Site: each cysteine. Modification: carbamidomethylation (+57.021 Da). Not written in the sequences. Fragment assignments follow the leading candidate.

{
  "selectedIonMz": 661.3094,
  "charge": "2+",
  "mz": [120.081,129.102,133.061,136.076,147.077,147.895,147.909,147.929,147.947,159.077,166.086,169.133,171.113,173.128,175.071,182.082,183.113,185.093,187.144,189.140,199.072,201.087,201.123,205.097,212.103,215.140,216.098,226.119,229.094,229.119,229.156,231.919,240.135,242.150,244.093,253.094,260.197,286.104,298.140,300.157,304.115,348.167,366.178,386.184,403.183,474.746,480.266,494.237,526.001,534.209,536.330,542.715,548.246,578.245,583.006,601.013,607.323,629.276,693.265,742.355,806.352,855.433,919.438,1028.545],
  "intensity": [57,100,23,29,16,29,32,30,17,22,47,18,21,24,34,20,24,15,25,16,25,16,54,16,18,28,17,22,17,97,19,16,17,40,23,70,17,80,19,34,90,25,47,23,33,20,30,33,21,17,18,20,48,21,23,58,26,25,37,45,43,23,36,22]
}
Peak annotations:
166.086,y1
578.245,y5
693.265,y6
806.352,y7
919.438,y8
175.071,b2
304.115,b3
403.183,b4
386.184,y3-CH4SO
742.355,y7-CH4SO
855.433,y8-CH4SO
286.104,b3-H2O
147.077,a2
244.093,internal-DAG
300.157,internal-LDA
120.081,imm(F)
Suggested sequence: SSEVILDAGHM(+15.99)F
Chance of being right: 0.99
Monoisotopic mass: 1320.6020 Da
Bonds covered: 7 of 11
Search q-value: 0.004
Taxon: Caenorhabditis elegans
Order not fixed by the main ion series: A8-M11

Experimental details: The sample comes from Caenorhabditis elegans. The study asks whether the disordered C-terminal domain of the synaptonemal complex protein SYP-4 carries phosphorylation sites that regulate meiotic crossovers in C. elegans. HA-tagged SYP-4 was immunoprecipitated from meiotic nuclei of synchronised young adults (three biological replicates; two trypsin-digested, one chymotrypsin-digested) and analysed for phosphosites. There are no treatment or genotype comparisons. The protease here was chymotrypsin.